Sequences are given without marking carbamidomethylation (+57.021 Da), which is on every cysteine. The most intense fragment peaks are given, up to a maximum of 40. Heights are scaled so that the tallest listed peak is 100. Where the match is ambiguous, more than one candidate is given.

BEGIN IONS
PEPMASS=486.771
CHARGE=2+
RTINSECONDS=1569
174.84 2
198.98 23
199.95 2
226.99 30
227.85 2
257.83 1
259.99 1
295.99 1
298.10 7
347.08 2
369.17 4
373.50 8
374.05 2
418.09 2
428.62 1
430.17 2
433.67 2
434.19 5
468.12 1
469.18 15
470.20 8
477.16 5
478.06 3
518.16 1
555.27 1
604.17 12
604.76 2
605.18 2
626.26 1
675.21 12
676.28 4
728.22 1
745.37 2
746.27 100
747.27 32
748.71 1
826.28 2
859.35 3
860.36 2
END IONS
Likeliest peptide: LLAADAAAEK
ID confidence: confident
Intensity explained: 79%
Bonds covered: 7 of 9
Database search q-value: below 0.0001
Order taken from the database: D5-A6, A8-E9
Fragment assignments: 746.27 is y8; 747.27 is y8 iso1; 226.99 is b2; 198.98 is a2; 675.21 is y7; 604.17 is y6; 373.50 is y8^2; 298.10 is b3; 369.17 is b4; 676.28 is y7 iso1; 859.35 is y9; 826.28 is b9; 860.36 is y9 iso1; 347.08 is y3; 418.09 is y4; 626.26 is b7

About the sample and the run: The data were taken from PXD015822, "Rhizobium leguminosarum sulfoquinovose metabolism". Species sampled: Rhizobium cf. leguminosarum. Experimental condition: material: whole cell lysate; treatment: sulfoquinovose. The proteins underwent trypsin digestion. Instrument used: LTQ Orbitrap Elite. Fragmentation used: CID. Low-resolution MS/MS; allow 0.5 m/z on fragment masses.